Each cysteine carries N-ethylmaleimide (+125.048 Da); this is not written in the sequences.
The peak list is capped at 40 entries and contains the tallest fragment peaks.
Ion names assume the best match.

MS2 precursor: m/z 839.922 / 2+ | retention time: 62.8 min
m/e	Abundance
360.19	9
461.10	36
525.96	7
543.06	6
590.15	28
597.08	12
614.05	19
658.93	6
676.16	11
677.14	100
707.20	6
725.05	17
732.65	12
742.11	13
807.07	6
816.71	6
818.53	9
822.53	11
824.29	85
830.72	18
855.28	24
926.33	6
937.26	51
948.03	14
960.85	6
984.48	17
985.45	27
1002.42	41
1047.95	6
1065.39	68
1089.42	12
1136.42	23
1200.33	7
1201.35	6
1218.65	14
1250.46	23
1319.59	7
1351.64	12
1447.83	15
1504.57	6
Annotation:
m/z 360.19: y3+
m/z 461.10: y4+
m/z 543.06: b5+
m/z 590.15: y5+
m/z 597.08: b6-NH3+
m/z 614.05: b6+
m/z 676.16: y12++
m/z 677.14: y6+
m/z 732.65: y13++
m/z 742.11: b7+
m/z 824.29: y7+
m/z 830.72: precursor-H2O++
m/z 855.28: b8+
m/z 937.26: y8+
m/z 984.48: b9-H2O+
m/z 985.45: b9-NH3+
m/z 1002.42: b9+
m/z 1065.39: y9+
m/z 1089.42: b10+
m/z 1136.42: y10+
m/z 1200.33: b11-H2O+
m/z 1218.65: b11+
m/z 1250.46: y11+
m/z 1319.59: b12+
m/z 1351.64: y12+
m/z 1504.57: b14+
Top hit: VDITNAQLFSETQGR (prob. 99%)
Mods: none | Chemical formula: C71H115N21O26 | Theoretical neutral mass: 1677.8322 Da | Matched intensity: 85% | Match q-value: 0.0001 | Precursor neutral mass: 1677.829 Da | Order not shown by the fragments: V1-D2, Q13-G14

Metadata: Proteins were proteolysed with trypsin. Spectra were acquired by CID fragmentation; the instrument was Orbitrap Fusion Lumos. Fragments were measured at unit resolution, so match them within 0.5 m/z.